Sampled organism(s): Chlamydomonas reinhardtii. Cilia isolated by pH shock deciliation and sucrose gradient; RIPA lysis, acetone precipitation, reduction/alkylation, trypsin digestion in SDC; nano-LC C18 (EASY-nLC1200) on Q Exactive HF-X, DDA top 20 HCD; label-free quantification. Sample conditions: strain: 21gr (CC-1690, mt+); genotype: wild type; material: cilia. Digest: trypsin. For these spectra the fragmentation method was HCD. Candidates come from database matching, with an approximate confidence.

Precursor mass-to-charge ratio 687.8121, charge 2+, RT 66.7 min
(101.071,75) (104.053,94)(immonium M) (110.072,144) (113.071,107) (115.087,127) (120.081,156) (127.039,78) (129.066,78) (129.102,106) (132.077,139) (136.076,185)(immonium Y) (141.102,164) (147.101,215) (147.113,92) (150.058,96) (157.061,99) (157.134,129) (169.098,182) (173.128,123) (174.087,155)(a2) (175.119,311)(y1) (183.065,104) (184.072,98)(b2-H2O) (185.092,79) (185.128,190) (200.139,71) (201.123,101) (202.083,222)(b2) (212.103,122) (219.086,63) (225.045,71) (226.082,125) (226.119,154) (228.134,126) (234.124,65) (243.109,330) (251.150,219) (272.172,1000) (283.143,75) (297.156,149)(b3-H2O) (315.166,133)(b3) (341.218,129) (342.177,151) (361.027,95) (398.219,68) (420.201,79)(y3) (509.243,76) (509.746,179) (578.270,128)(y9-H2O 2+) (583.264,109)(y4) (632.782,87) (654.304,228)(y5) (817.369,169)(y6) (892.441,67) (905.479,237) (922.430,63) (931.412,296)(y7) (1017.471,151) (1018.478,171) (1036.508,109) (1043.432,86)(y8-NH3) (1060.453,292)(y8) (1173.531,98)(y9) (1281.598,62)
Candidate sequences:
1. NSLENYAYNMR [99%]
Molecular formula: C58H87N17O20S | Precursor mass error: +4.5 ppm | Matched intensity: 30% | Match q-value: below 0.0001 | Precursor neutral mass: 1373.610 Da